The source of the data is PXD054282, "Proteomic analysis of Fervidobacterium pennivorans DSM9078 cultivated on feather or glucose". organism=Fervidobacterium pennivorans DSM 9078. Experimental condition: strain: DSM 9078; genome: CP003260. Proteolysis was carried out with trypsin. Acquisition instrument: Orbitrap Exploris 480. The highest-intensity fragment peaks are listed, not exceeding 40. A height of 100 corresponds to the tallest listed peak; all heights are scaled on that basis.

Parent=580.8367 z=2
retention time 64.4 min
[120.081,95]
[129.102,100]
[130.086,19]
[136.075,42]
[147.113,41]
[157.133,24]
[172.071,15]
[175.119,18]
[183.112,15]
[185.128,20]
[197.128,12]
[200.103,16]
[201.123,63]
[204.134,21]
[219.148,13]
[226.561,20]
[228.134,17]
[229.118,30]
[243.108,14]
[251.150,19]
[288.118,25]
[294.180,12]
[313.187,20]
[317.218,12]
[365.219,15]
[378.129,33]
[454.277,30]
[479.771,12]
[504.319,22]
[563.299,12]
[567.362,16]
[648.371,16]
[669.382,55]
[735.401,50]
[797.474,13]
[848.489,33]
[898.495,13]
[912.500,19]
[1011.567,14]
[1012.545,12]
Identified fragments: y1-H2O at 129.10; Imm-F at 120.08; y7 at 735.40; y1 at 147.11; y8 at 848.49; a2 at 157.13; y4 at 504.32; b2 at 185.13; b3 at 313.19; y1-NH3 at 130.09; y6 at 648.37; y9-H2O^2 at 479.77
Sequence: LAQLSGSPFLK
Confidence: firm
Monoisotopic mass: 1159.6601 Da; Error: -1.1 ppm; Protein match: ATP-dependent protease ATPase subunit HslU (hslU, H9UA01); Neutral mass: 1159.659 Da; Stretches of unproven order: L1-A2, G6-S7, P8-L10